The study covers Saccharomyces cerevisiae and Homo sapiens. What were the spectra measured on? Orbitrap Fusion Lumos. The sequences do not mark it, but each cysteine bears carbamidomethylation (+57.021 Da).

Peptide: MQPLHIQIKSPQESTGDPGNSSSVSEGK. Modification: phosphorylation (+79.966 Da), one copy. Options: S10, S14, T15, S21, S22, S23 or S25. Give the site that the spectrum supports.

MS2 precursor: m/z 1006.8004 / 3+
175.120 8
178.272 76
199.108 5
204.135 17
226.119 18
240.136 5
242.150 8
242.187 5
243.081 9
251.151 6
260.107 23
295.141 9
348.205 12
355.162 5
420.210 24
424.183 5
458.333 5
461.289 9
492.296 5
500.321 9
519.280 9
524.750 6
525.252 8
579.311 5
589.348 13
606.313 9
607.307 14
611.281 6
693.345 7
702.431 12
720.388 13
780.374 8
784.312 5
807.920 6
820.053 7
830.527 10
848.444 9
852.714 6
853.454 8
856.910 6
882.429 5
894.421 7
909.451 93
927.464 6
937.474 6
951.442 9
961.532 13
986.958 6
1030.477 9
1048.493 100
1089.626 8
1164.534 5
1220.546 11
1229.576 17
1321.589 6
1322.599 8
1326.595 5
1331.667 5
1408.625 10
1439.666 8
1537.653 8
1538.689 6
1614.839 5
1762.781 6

The site of modification is S10; the peptide is MQPLHIQIKS(+79.97)PQESTGDPGNSSSVSEGK. The ions y15 at 1408.625, y16 at 1537.653 and y18 at 1762.781 fit S10 and not S14. The modification must be on S10, not on T15, to fit y15 at 1408.625, y16 at 1537.653 and y18 at 1762.781. A fit to y11 at 1048.493, y13 at 1220.546 and y15 at 1408.625 is obtained with S10 and not with S21.

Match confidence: confident, 98%
Annotation: 204.135 y2, 226.119 QP internal, 242.150 IQ internal, 242.187 IK internal, 243.081 b2-NH3, 251.151 LH internal, 260.107 b2, 348.205 PLH internal, 355.162 PQE internal, 420.210 y4, 461.289 PLHI internal, 492.296 LHIQ internal, 519.280 y5, 524.750 y11 2+, 579.311 a5, 589.348 PLHIQ internal, 606.313 y6, 607.307 b5, 693.345 y7, 702.431 PLHIQI internal, 720.388 b6, 780.374 y8, 848.444 b7, 894.421 y9, 951.442 y10, 961.532 b8, 1030.477 y11-H2O, 1048.493 y11, 1089.626 b9, 1220.546 y13, 1321.589 y14, 1322.599 y14 iso1, 1408.625 y15, 1537.653 y16, 1762.781 y18